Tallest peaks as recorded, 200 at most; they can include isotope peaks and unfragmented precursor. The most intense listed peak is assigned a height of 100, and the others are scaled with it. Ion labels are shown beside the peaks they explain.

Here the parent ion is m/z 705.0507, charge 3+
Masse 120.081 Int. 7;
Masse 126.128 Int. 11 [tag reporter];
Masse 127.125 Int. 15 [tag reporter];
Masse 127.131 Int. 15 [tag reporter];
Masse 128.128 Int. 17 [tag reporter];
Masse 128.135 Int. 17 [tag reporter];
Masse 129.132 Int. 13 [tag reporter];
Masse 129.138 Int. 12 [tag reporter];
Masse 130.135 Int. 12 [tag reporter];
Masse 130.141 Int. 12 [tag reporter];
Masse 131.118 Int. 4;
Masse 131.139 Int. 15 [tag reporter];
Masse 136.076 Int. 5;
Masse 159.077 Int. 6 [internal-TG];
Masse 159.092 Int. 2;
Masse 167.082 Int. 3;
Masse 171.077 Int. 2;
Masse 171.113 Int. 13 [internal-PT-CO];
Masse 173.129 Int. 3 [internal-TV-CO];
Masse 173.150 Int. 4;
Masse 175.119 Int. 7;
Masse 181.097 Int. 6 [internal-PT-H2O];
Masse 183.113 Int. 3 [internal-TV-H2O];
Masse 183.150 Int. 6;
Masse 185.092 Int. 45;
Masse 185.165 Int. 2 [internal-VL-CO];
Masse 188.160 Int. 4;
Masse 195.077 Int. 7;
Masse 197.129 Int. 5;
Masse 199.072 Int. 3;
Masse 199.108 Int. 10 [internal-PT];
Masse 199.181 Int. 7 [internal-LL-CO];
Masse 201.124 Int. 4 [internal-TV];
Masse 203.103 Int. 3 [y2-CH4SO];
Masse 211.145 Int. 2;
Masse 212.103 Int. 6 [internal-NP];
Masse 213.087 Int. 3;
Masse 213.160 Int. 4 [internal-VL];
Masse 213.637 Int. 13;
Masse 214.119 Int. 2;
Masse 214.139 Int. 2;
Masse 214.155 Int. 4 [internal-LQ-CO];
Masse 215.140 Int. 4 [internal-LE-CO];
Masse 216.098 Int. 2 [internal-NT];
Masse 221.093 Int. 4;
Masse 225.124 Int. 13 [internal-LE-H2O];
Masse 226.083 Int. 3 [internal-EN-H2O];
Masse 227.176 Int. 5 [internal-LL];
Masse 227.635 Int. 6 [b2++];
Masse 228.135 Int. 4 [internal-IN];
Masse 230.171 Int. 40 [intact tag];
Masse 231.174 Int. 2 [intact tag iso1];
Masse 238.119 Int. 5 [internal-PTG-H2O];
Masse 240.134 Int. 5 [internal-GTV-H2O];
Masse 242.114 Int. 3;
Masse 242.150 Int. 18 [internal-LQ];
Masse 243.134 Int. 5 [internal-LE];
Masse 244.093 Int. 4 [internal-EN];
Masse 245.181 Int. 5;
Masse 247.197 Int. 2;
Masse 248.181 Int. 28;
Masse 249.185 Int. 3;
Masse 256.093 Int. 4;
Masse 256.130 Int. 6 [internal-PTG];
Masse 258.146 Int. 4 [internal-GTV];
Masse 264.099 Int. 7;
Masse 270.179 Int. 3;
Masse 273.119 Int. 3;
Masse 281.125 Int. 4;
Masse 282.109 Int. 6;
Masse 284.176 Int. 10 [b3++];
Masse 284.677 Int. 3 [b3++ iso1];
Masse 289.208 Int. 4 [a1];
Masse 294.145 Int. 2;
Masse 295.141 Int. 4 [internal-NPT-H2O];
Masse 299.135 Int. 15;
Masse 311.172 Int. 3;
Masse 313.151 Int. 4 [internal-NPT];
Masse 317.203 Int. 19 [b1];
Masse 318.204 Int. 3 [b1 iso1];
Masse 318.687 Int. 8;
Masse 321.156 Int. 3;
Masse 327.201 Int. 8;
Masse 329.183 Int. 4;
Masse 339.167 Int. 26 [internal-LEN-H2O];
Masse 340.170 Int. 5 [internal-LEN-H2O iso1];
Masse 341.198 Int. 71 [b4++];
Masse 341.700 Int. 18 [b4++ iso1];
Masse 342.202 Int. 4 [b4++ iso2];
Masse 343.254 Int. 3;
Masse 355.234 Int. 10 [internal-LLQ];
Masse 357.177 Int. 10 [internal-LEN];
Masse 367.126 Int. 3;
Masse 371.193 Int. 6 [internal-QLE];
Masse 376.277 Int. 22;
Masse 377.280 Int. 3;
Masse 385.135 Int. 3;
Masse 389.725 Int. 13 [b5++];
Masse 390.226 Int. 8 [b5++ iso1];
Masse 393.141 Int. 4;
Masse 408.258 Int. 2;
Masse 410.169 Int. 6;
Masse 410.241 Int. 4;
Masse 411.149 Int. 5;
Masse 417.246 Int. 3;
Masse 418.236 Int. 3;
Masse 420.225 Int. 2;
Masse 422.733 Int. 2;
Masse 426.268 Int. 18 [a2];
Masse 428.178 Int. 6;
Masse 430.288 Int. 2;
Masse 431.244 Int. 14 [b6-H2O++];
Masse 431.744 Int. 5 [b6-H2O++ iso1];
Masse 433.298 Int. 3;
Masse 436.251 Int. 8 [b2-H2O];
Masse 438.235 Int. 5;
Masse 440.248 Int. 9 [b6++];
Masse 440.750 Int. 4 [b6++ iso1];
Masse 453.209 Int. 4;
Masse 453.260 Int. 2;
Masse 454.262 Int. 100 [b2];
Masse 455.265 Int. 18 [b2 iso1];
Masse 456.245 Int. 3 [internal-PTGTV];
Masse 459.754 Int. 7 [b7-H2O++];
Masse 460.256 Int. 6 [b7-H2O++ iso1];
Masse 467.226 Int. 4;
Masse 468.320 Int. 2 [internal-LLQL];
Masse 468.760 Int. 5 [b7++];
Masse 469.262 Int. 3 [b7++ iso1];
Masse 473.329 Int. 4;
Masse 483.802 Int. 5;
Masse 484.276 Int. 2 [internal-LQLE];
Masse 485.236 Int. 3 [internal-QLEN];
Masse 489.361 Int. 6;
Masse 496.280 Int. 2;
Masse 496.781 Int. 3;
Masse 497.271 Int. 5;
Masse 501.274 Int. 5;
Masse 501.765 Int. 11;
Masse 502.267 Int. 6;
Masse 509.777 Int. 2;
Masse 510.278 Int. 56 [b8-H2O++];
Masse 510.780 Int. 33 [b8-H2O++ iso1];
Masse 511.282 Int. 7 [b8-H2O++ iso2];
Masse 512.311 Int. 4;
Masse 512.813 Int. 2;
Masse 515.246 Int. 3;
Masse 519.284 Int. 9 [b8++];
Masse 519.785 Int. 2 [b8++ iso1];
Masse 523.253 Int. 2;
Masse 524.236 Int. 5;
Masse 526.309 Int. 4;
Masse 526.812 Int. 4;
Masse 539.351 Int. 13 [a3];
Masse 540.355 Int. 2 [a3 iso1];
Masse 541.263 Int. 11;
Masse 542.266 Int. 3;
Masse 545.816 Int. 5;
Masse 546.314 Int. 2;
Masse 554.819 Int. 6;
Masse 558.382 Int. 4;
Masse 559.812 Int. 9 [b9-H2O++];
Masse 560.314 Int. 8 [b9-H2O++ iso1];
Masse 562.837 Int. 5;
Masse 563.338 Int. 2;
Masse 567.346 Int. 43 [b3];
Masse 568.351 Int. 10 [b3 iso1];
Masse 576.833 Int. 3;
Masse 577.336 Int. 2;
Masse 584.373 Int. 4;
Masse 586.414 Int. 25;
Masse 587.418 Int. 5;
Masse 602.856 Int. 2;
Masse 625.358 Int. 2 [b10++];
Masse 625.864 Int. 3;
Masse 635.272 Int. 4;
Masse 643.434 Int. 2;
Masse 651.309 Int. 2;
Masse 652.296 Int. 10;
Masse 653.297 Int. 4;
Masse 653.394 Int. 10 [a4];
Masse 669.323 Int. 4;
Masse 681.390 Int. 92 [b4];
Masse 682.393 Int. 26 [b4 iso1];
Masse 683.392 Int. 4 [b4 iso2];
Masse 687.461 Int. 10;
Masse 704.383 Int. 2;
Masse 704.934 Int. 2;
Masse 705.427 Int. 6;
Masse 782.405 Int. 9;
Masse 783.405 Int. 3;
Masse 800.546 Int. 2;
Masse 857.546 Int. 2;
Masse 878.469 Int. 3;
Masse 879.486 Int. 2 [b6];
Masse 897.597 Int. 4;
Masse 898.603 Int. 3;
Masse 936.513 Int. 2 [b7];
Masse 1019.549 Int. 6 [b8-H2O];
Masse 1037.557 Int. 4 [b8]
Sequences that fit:
1) (tmt)-SHINPTGTVLLQLENTM(ox): favoured, 80%
Neutral mass: 2112.130 Da

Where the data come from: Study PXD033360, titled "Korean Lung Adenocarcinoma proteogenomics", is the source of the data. The biological material was derived from Homo sapiens. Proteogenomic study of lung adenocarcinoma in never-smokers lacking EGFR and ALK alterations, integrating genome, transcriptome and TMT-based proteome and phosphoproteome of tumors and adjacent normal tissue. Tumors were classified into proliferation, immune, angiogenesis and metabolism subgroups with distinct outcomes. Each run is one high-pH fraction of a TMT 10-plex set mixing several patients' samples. Experimental condition: material: lung tissue; clinical group: never-smoker lung adenocarcinoma without EGFR or ALK alteration; extract: tryptic peptides, high-pH reversed-phase fraction, global proteome; fraction: 2. The proteins were cleaved with trypsin. The peptide ions were fragmented by HCD; the mass spectrometer was Q Exactive.